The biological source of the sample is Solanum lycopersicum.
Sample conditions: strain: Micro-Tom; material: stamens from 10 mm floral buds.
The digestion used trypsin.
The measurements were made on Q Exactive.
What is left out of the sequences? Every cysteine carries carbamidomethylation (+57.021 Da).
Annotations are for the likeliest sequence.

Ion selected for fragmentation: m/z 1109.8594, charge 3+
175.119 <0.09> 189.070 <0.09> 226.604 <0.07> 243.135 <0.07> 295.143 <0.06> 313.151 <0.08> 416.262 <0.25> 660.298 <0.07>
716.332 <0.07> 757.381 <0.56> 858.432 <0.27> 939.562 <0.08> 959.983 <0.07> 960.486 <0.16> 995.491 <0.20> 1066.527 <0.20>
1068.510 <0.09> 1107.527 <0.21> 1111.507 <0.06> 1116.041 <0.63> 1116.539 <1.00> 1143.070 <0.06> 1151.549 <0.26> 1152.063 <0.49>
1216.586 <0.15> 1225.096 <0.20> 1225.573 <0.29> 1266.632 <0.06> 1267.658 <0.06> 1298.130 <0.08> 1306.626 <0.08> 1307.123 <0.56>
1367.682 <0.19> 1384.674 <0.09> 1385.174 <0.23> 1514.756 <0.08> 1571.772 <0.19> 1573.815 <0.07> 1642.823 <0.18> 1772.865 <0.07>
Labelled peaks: 175.12 -> y1+ +R | 416.26 -> y3+ +IQ | 757.38 -> y6+ +PED | 858.43 -> y7+ +T | 995.49 -> y8+ +H | 1066.53 -> y9+ +A | 1266.63 -> y11+ +SL | 1367.68 -> y12+ +T | 1514.76 -> y13+ +F | 1571.77 -> y14+ +G | 1642.82 -> y15+ +A | 1116.04 -> y20++ | 1151.55 -> y21++ +A | 1225.10 -> y22++ +F | 1306.63 -> y23++ +Y | 1384.67 -> y25++ +GV | 189.07 -> b2+ +GM | 716.33 -> b7+ | 1107.53 -> y20-NH3++ | 1216.59 -> y22-NH3++ | 243.14 -> internal-LE | 295.14 -> internal-PSQ-H2O | 313.15 -> internal-PSQ | 660.30 -> internal-PSQFEA | 1116.54 -> y20++ iso1 | 1385.17 -> y25++ iso1
Suggested sequence: GMLEEGVYFAPSQFEAGFTSLAHTPEDIQR
Estimated probability: 99%
Other contenders: n/a
PTMs: none
Calculated mass: 3326.5554 Da
Mass error: +0.3 ppm
Intensity explained: 72%
Bonds covered: 17 of 29
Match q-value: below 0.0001